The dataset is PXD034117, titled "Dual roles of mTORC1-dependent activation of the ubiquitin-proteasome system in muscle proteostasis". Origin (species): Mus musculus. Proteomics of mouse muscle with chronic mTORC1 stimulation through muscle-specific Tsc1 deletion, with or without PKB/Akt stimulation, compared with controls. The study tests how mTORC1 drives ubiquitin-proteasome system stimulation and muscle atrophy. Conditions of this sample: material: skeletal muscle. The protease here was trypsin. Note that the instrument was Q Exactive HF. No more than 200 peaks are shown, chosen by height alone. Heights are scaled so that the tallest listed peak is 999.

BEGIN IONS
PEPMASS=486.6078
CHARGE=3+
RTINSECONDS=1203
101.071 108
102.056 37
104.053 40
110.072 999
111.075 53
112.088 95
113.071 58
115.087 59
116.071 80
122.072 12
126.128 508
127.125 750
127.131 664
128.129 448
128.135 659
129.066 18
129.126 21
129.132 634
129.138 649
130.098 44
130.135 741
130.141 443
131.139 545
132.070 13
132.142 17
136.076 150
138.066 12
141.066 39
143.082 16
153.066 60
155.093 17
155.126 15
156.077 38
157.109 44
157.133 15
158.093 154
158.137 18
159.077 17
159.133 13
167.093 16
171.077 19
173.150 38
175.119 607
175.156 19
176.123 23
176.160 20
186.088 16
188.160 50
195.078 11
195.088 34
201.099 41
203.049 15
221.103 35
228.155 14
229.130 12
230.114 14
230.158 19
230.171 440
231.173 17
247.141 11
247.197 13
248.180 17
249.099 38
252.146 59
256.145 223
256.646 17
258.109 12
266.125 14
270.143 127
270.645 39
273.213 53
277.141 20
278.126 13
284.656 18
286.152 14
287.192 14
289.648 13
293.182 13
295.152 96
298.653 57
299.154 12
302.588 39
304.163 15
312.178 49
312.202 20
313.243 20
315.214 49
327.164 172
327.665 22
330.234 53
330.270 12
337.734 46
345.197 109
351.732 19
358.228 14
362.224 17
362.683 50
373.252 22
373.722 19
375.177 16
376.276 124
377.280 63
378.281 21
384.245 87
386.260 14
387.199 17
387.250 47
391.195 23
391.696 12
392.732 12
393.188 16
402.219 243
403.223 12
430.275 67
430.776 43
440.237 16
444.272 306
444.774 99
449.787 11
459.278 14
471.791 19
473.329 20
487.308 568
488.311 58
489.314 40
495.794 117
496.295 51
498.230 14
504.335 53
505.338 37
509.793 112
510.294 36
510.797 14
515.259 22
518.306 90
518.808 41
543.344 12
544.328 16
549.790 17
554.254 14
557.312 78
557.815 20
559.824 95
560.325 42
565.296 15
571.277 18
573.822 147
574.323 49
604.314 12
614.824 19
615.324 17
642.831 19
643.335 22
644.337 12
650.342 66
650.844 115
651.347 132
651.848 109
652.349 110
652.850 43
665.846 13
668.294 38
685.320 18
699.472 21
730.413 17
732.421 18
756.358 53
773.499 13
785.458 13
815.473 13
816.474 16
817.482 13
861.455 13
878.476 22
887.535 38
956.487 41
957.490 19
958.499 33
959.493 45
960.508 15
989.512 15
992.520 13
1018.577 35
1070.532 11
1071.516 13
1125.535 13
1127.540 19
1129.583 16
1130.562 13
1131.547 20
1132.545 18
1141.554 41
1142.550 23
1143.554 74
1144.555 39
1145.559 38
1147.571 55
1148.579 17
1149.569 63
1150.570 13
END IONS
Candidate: (+229.16)-DK(+229.16)ANMQHR (prob. 0.99)
Mods: a TMT 6/10/11-plex tag on the N-terminus and a TMT 6/10/11-plex tag on K2; Calculated monoisotopic mass: 1456.7975 Da; Precursor error: +2.8 ppm; Bond coverage: 7 of 7; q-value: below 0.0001; Neutral mass: 1456.802 Da; Order taken from the database: none
Annotation:
110.072: immonium H
127.125: tag reporter
130.135: tag reporter
127.131: tag reporter
128.135: tag reporter
129.138: tag reporter
129.132: tag reporter
175.119: y1
131.139: tag reporter
126.128: tag reporter
128.129: tag reporter
130.141: tag reporter
230.171: cleaved tag
444.272: b4^2
158.093: y1-NH3
573.822: b6^2
509.793: b5^2
345.197: b1
101.071: immonium Q
444.774: b4^2 M+1
295.152: y2-NH3
112.088: immonium R-NH3
557.312: y7^2
756.358: y6
111.075: immonium H M+1
574.323: b6^2 M+1
312.178: y2
387.250: b3^2
157.109: y1-H2O
104.053: immonium M
887.535: b4
668.294: y5-NH3
510.294: b5^2 M+1
1018.577: b5
176.123: y1 M+1
129.126: tag reporter
557.815: y7^2 M+1
351.732: b2^2
685.320: y5
571.277: y4
231.173: cleaved tag M+1
132.142: tag reporter M+1
440.237: y3
510.797: b5^2 M+2
554.254: y4-NH3
773.499: b3
543.344: int K(+229.16)AN